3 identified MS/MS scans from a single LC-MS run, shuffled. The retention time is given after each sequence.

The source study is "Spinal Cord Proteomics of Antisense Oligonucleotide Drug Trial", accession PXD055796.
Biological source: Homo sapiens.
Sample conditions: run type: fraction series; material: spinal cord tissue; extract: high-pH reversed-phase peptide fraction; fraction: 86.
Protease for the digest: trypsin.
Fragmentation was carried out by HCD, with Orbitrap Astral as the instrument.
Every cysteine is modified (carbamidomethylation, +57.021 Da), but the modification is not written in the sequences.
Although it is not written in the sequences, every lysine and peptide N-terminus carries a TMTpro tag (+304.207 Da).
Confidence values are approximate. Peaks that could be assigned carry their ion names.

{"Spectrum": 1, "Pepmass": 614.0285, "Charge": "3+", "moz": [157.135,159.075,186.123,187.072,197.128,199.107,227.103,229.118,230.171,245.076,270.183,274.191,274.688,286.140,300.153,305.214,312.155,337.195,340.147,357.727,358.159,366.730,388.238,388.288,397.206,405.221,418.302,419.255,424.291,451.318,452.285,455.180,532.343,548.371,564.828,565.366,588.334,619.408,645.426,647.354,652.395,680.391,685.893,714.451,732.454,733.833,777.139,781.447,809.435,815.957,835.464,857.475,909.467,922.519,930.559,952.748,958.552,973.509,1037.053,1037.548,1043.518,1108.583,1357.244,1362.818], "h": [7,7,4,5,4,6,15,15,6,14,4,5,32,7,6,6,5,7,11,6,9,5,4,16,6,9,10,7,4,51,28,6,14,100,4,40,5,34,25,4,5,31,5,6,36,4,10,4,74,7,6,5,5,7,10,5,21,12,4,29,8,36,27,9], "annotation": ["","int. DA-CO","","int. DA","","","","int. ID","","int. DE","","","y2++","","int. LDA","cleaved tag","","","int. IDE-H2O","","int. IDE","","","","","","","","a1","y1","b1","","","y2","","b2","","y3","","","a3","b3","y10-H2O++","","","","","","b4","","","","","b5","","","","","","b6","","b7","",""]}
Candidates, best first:
1) FIDELDAIAPK | firm
RT (min): 13.3

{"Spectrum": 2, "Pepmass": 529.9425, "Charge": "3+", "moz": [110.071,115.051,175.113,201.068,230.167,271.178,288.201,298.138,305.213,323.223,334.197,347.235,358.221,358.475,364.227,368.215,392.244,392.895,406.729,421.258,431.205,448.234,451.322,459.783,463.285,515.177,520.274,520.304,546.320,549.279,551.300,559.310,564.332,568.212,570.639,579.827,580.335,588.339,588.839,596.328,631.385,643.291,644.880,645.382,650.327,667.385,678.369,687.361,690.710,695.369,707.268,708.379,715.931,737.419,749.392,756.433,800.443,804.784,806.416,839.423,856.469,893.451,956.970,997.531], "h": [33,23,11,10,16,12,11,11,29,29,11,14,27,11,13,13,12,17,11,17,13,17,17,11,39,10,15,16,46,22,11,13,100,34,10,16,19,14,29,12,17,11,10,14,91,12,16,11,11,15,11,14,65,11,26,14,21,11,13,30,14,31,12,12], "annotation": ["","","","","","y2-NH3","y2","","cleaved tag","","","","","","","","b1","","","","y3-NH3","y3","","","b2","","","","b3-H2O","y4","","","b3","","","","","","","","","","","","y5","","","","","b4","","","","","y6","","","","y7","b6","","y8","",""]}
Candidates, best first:
1) SATMSGVTTCLR | firm
RT (min): 4.0

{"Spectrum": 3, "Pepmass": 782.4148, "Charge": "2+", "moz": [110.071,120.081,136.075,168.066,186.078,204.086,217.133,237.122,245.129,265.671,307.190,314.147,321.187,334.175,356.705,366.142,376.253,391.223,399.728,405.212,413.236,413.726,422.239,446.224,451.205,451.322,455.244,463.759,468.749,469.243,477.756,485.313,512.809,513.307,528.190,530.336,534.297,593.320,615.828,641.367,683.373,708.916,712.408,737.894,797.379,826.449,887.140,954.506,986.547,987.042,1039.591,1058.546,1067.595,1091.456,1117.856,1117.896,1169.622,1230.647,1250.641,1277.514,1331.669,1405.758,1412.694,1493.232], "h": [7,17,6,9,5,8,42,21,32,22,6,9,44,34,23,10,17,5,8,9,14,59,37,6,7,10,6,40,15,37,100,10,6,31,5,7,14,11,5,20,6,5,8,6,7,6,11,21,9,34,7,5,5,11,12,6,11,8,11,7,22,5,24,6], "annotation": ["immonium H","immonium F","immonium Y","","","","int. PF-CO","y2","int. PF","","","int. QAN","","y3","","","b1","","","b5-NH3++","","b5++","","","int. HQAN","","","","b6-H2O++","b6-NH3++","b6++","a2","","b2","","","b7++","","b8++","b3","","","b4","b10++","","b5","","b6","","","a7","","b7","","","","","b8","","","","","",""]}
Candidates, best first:
1) AHQANQLYPFA | firm
RT (min): 5.9